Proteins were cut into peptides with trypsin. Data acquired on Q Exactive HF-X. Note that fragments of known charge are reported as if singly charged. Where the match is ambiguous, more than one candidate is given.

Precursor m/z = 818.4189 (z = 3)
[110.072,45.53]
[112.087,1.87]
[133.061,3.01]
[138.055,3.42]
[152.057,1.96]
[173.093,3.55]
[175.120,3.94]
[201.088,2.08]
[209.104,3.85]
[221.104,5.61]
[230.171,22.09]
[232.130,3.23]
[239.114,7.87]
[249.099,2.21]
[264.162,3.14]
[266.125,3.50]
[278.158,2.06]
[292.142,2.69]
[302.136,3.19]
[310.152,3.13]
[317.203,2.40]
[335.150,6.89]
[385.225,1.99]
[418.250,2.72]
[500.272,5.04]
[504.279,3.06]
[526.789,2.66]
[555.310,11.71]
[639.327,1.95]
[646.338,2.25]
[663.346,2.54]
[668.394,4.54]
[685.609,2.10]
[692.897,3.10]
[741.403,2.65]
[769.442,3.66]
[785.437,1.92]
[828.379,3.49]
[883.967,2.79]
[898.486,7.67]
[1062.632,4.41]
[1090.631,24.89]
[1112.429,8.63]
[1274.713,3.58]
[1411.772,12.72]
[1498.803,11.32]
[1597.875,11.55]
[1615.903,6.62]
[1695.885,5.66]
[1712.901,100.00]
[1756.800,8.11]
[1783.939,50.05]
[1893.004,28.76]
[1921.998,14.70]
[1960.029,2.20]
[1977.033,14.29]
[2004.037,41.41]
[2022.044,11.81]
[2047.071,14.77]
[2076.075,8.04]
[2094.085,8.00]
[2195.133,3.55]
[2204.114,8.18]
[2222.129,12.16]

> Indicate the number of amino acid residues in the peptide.
A total of 19 residues.

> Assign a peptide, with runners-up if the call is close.
(tmt)-SNNTSK(tmt)PSHSVDAHTAEVN, probability 0.99

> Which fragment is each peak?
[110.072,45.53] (H immonium)
[112.087,1.87] (unknown)
[133.061,3.01] (y1)
[138.055,3.42] (unknown)
[152.057,1.96] (unknown)
[173.093,3.55] (internal TA)
[175.120,3.94] (unknown)
[201.088,2.08] (internal AE)
[209.104,3.85] (internal AH)
[221.104,5.61] (internal HT-H2O)
[230.171,22.09] (tag ion)
[232.130,3.23] (y2)
[239.114,7.87] (internal HT)
[249.099,2.21] (unknown)
[264.162,3.14] (unknown)
[266.125,3.50] (unknown)
[278.158,2.06] (unknown)
[292.142,2.69] (internal AHT-H2O)
[302.136,3.19] (internal SVD)
[310.152,3.13] (internal AHT)
[317.203,2.40] (b1)
[335.150,6.89] (unknown)
[385.225,1.99] (unknown)
[418.250,2.72] (unknown)
[500.272,5.04] (unknown)
[504.279,3.06] (unknown)
[526.789,2.66] (unknown)
[555.310,11.71] (unknown)
[639.327,1.95] (unknown)
[646.338,2.25] (b4)
[663.346,2.54] (unknown)
[668.394,4.54] (unknown)
[685.609,2.10] (unknown)
[692.897,3.10] (unknown)
[741.403,2.65] (unknown)
[769.442,3.66] (unknown)
[785.437,1.92] (unknown)
[828.379,3.49] (unknown)
[883.967,2.79] (b13-NH3++)
[898.486,7.67] (unknown)
[1062.632,4.41] (a6)
[1090.631,24.89] (b6)
[1112.429,8.63] (unknown)
[1274.713,3.58] (b8)
[1411.772,12.72] (b9)
[1498.803,11.32] (b10)
[1597.875,11.55] (b11)
[1615.903,6.62] (unknown)
[1695.885,5.66] (b12-NH3)
[1712.901,100.00] (b12)
[1756.800,8.11] (unknown)
[1783.939,50.05] (b13)
[1893.004,28.76] (unknown)
[1921.998,14.70] (unknown)
[1960.029,2.20] (unknown)
[1977.033,14.29] (unknown)
[2004.037,41.41] (b15-H2O)
[2022.044,11.81] (b15)
[2047.071,14.77] (unknown)
[2076.075,8.04] (unknown)
[2094.085,8.00] (unknown)
[2195.133,3.55] (unknown)
[2204.114,8.18] (b17-H2O)
[2222.129,12.16] (b17)

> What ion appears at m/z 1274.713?
The signal at m/z 1274.713 is annotated b8: the first 8 residues (SNNTSKPS), charge 1+.

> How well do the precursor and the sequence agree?
The theoretical m/z is 818.4189, which gives an error of 0.0 ppm.